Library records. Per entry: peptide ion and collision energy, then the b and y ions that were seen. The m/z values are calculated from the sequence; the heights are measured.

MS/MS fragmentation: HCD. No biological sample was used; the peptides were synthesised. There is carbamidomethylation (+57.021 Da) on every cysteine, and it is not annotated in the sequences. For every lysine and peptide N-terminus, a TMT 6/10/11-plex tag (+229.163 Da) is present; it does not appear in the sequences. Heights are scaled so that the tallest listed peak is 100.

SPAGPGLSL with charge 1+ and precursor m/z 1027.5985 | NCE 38
219.134 | 8.0% = y2 / 317.202 | 100.0% = b1 / 332.218 | 2.0% = y3 / 414.255 | 8.0% = b2 / 485.292 | 56.0% = b3 / 486.292 | 25.0% = y5 / 542.314 | 57.0% = b4 / 543.314 | 13.0% = y6
614.351 | 2.0% = y7 / 639.366 | 3.0% = b5 / 696.388 | 32.0% = b6 / 711.404 | 18.0% = y8 / 809.472 | 16.0% = b7 / 896.504 | 7.0% = b8

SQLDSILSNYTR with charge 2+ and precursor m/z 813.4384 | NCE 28
175.119 | 33.3% = y1 / 317.202 | 16.7% = b1 / 445.261 | 33.3% = b2 / 558.345 | 16.7% = b3 / 673.372 | 100.0% = b4 / 760.404 | 16.7% = b5 / 873.488 | 33.3% = b6 / 953.505 | 100.0% = y8
986.572 | 33.3% = b7 / 1068.532 | 16.7% = y9

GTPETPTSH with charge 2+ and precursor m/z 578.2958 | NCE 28
156.077 | 100.0% = y1 / 243.109 | 54.0% = y2 / 388.239 | 17.0% = b2 / 441.209 | 56.0% = y4 / 542.257 | 17.0% = y5 / 614.335 | 30.0% = b4 / 715.382 | 92.0% = b5 / 768.352 | 9.0% = y7
913.483 | 32.0% = b7 / 1000.515 | 61.0% = b8

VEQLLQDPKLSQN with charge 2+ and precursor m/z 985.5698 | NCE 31
329.239 | 21.0% = b1 / 458.281 | 22.0% = b2 / 586.340 | 23.0% = b3 / 699.424 | 27.0% = b4 / 755.456 | 18.0% = b9(2+) / 811.998 | 19.0% = b10(2+) / 812.508 | 31.0% = b5 / 855.514 | 10.0% = b11(2+)
915.546 | 98.0% = y6 / 919.543 | 15.0% = b12(2+) / 940.567 | 14.0% = b6 / 1030.573 | 12.0% = y7 / 1055.593 | 100.0% = b7 / 1158.632 | 9.0% = y8 / 1271.716 | 9.0% = y9 / 1384.800 | 4.0% = y10
1641.901 | 5.0% = y12

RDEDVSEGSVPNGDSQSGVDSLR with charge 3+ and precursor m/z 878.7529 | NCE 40
175.119 | 41.0% = y1 / 251.153 | 9.0% = b2(2+) / 288.203 | 7.0% = y2 / 315.674 | 8.0% = b3(2+) / 373.188 | 91.0% = b4(2+) / 375.235 | 97.0% = y3 / 386.271 | 11.0% = b1 / 422.722 | 13.0% = b5(2+)
466.238 | 22.0% = b6(2+) / 490.262 | 23.0% = y4 / 501.298 | 16.0% = b2 / 530.759 | 31.0% = b7(2+) / 559.270 | 68.0% = b8(2+) / 602.786 | 68.0% = b9(2+) / 630.341 | 10.0% = b3 / 646.352 | 32.0% = y6
652.320 | 14.0% = b10(2+) / 666.313 | 5.0% = y13(2+) / 733.384 | 46.0% = y7 / 745.368 | 48.0% = b4 / 861.442 | 12.0% = y8 / 931.468 | 13.0% = b6 / 948.474 | 87.0% = y9 / 1060.511 | 15.0% = b7
1063.501 | 14.0% = y10 / 1117.532 | 15.0% = b8 / 1120.523 | 39.0% = y11 / 1204.564 | 40.0% = b9 / 1234.566 | 40.0% = y12 / 1303.633 | 9.0% = b10 / 1331.619 | 100.0% = y13

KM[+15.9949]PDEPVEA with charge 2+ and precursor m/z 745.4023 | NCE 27
219.098 | 3.0% = y2 / 415.219 | 17.0% = y4 / 473.775 | 64.0% = b4(2+) / 538.297 | 46.0% = b5(2+) / 544.261 | 10.0% = y5 / 586.823 | 9.0% = b6(2+) / 587.428 | 6.0% = b1 / 636.357 | 59.0% = b7(2+)
700.878 | 100.0% = b8(2+) / 734.464 | 8.0% = b2 / 756.341 | 7.0% = y7 / 903.376 | 2.0% = y8 / 946.543 | 10.0% = b4 / 1075.586 | 11.0% = b5 / 1271.707 | 2.0% = b7

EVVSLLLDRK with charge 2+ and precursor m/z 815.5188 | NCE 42
359.213 | 100.0% = b1 / 376.276 | 48.0% = y1 / 458.281 | 56.0% = b2 / 532.377 | 62.0% = y2 / 557.350 | 32.0% = b3 / 627.885 | 5.0% = b9(2+) / 636.416 | 7.0% = y9(2+) / 644.382 | 33.0% = b4
647.404 | 4.0% = y3 / 757.466 | 23.0% = b5 / 760.488 | 6.0% = y4 / 870.550 | 19.0% = b6 / 873.572 | 7.0% = y5 / 983.634 | 5.0% = b7 / 986.656 | 5.0% = y6 / 1073.688 | 16.0% = y7
1098.661 | 15.0% = b8 / 1172.756 | 14.0% = y8 / 1271.825 | 15.0% = y9

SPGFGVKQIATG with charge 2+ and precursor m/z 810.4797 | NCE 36
177.087 | 2.0% = y2 / 317.202 | 100.0% = b1 / 471.276 | 8.0% = b3 / 566.350 | 28.0% = b7(2+) / 618.345 | 10.0% = b4 / 630.379 | 97.0% = b8(2+) / 652.382 | 20.0% = y11(2+) / 675.366 | 9.0% = b5
686.921 | 71.0% = b9(2+) / 722.440 | 69.0% = b10(2+) / 772.964 | 22.0% = b11(2+) / 774.435 | 15.0% = b6 / 846.525 | 18.0% = y6 / 945.593 | 5.0% = y7 / 1002.615 | 11.0% = y8 / 1149.683 | 5.0% = y9
1206.704 | 4.0% = y10 / 1303.757 | 38.0% = y11

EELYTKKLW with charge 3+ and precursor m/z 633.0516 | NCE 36
359.213 | 75.0% = b1 / 488.255 | 100.0% = b2 / 567.376 | 25.0% = y5(2+) / 601.339 | 75.0% = b3 / 611.858 | 25.0% = b6(2+) / 648.908 | 50.0% = y6(2+) / 675.439 | 50.0% = y3 / 705.450 | 50.0% = y7(2+)
764.403 | 50.0% = b4 / 769.971 | 100.0% = y8(2+)

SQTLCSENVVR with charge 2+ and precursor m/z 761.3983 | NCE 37
175.119 | 100.0% = y1 / 274.187 | 15.0% = y2 / 317.202 | 42.0% = b1 / 373.256 | 10.0% = y3 / 445.261 | 34.0% = b2 / 487.299 | 50.0% = y4 / 546.308 | 51.0% = b3 / 616.341 | 8.0% = y5
659.393 | 60.0% = b4 / 703.373 | 18.0% = y6 / 819.423 | 45.0% = b5 / 863.404 | 31.0% = y7 / 906.455 | 21.0% = b6 / 976.488 | 26.0% = y8 / 1035.498 | 43.0% = b7 / 1077.536 | 32.0% = y9
1149.541 | 64.0% = b8 / 1205.594 | 26.0% = y10 / 1248.609 | 23.0% = b9 / 1347.678 | 24.0% = b10